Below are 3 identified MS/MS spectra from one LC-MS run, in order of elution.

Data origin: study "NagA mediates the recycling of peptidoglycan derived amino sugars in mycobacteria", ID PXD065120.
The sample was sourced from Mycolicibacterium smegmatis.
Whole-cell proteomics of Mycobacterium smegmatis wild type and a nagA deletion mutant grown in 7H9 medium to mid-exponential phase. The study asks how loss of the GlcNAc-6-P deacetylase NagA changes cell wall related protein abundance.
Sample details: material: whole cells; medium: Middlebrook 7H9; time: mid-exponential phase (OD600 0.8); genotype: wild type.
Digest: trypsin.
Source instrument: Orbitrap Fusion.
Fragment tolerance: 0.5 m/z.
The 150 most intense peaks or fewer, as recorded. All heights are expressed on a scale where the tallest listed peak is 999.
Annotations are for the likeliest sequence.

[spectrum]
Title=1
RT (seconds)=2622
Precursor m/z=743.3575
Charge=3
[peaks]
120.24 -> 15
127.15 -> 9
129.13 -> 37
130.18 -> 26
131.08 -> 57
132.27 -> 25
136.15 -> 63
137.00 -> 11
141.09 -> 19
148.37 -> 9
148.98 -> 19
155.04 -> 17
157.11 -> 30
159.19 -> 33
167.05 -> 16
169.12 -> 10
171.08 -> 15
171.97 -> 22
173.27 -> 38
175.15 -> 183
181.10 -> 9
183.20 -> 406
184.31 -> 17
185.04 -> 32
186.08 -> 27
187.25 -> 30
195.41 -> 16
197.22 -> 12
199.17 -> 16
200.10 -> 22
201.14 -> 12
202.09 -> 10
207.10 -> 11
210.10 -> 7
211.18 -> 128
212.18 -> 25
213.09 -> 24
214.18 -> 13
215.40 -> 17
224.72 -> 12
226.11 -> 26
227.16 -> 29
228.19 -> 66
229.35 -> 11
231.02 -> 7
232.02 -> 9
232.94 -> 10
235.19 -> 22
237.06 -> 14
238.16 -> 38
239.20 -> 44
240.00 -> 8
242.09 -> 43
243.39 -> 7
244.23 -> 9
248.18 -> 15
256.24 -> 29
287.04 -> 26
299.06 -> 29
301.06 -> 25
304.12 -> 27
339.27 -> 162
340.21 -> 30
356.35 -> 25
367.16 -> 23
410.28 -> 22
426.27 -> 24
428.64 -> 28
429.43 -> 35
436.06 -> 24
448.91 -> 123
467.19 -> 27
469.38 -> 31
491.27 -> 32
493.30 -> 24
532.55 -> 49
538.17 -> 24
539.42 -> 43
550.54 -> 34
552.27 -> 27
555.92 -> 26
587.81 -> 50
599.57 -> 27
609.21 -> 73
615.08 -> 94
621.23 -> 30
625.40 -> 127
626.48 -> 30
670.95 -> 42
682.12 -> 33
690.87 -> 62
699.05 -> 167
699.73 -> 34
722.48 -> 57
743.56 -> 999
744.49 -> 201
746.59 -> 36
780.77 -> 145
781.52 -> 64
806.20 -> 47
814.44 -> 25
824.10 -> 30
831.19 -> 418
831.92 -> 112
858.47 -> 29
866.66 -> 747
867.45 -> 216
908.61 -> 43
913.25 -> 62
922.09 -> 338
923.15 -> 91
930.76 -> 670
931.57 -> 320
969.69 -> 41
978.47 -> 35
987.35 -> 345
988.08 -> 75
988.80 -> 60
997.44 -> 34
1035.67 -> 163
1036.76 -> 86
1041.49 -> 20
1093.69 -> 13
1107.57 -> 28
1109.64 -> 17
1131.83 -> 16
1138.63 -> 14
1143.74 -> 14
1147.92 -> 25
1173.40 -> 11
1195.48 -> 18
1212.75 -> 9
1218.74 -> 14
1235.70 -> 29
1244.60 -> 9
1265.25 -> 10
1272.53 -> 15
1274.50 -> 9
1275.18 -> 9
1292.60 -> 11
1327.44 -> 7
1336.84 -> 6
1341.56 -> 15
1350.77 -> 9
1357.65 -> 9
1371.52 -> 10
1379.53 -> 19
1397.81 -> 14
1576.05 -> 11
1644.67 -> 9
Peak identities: 175.15 y1, 304.12 y2, 467.19 y3, 538.17 y4, 625.40 y5, 448.91 y7++, 699.05 y12++, 780.77 y13++, 831.19 y14++, 866.66 y15++, 930.76 y16++, 987.35 y17++, 1035.67 y18++, 690.87 y18+++, 159.19 b2, 256.24 b3, 609.21 b12++, 157.11 y1-H2O, 141.09 b2-H2O, 238.16 b3-H2O, 814.44 b8-H2O, 131.08 a2, 228.19 a3, 615.08 y16-H2O+++ or y16-NH3+++, 136.15 imm(Y), 626.48 y5 M+1
Putative IDs: {"ASPLQATYGQTVDRDSAYER": "99%"}
Mods: none; Precursor error: +0.1 ppm; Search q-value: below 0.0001

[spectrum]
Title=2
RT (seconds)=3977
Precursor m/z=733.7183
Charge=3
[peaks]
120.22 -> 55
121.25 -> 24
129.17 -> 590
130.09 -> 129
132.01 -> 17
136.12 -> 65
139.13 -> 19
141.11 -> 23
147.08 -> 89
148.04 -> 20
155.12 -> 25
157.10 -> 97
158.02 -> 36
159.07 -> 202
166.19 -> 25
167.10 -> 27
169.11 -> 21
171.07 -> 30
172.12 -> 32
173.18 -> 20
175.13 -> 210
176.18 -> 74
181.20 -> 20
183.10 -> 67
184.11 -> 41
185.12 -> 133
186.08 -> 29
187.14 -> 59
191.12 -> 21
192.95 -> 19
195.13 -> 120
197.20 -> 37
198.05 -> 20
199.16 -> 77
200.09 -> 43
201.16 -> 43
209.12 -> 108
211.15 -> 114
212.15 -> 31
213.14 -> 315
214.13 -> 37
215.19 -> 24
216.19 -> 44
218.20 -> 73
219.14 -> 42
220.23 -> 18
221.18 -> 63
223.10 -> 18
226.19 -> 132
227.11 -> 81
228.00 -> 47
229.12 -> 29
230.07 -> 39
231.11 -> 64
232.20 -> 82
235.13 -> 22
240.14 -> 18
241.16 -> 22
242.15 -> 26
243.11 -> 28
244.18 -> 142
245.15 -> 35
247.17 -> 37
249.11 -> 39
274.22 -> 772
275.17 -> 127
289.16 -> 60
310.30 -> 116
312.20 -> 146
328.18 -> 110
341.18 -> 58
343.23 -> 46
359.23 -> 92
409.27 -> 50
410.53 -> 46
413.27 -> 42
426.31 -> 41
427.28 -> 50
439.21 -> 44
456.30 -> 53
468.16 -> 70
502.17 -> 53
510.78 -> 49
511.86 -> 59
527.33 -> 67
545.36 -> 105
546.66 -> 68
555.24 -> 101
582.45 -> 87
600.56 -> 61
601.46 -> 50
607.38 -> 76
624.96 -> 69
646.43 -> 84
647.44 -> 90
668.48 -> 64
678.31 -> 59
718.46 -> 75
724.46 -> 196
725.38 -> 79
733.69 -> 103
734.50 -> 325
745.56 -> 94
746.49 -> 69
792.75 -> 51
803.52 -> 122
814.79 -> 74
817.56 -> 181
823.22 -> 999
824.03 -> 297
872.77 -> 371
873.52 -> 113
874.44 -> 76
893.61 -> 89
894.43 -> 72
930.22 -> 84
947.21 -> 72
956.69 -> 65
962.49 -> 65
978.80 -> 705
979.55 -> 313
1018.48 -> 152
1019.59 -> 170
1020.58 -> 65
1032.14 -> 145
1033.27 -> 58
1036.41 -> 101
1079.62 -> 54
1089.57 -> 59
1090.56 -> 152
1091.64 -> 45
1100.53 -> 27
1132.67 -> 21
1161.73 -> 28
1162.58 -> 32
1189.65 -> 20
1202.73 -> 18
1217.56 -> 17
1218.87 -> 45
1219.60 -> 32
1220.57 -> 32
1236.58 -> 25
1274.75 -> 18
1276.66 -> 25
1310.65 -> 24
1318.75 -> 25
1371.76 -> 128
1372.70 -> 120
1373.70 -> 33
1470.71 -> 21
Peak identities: 175.13 y1, 274.22 y2, 195.13 y3++, 545.36 y4, 1236.58 y10, 668.48 y11++, 823.22 y14++, 872.77 y15++, 930.22 y16++, 978.80 y17++, 1036.41 y18++, 244.18 b2, 341.18 b3, 456.30 b4, 555.24 b5, 157.10 y1-H2O, 226.19 b2-H2O, 216.19 a2, 120.22 imm(F)
Putative IDs: {"KDPDVPLVVSEVNFDRDVR": "99%"}
Mods: none; Precursor error: -0.0 ppm; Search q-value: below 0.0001

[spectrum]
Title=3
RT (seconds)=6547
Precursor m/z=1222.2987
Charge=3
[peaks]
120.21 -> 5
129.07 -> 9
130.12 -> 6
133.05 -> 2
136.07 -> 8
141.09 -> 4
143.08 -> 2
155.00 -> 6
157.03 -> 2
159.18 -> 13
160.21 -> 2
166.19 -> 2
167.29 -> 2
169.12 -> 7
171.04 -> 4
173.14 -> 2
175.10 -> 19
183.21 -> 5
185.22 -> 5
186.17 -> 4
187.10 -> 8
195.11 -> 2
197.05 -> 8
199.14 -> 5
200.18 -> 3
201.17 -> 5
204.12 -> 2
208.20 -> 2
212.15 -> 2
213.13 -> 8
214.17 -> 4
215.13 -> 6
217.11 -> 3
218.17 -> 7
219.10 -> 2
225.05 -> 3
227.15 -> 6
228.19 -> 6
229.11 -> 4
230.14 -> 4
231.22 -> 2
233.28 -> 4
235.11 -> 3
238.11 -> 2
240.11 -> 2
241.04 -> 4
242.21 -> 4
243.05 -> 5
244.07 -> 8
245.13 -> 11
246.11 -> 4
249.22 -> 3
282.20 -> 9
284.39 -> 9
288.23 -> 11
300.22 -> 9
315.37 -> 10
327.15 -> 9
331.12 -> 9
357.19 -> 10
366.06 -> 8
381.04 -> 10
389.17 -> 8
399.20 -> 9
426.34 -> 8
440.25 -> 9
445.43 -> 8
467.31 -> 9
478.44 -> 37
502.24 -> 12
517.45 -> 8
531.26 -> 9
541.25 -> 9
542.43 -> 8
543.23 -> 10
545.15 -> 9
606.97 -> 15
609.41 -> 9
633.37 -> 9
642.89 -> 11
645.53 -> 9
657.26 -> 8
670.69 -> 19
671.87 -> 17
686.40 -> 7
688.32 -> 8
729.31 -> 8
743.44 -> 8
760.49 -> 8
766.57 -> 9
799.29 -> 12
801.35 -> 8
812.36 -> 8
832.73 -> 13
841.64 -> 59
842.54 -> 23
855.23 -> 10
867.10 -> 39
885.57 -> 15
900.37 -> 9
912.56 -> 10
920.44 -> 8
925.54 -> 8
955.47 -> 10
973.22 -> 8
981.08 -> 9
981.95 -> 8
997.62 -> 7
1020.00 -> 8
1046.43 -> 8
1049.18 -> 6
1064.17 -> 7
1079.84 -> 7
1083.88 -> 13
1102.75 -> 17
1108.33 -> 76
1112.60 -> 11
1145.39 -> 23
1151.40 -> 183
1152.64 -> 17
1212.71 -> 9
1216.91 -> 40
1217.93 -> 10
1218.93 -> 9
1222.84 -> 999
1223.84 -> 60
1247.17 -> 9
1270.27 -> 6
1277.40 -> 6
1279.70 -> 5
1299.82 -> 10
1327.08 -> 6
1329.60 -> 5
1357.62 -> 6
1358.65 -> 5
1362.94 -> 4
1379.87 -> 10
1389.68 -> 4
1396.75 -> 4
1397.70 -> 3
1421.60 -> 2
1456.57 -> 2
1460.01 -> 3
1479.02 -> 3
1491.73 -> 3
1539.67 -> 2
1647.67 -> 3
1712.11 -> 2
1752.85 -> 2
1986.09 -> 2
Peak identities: 175.10 y1, 331.12 y2, 531.26 y4, 955.47 y8, 478.44 y8++, 1212.71 y11, 606.97 y11++, 670.69 y13++, 841.64 y16++, 1299.82 y24++, 867.10 y24+++, 1108.33 y31+++, 1151.40 y32+++, 215.13 b2, 885.57 b16++, 197.05 b2-H2O, 187.10 a2, 120.21 imm(F)
Putative IDs: {"VDEPVGELLDRFEQAAVDEVLGAGAEPVEVLSRR": "90%"}
Mods: none; Precursor error: -0.0 ppm; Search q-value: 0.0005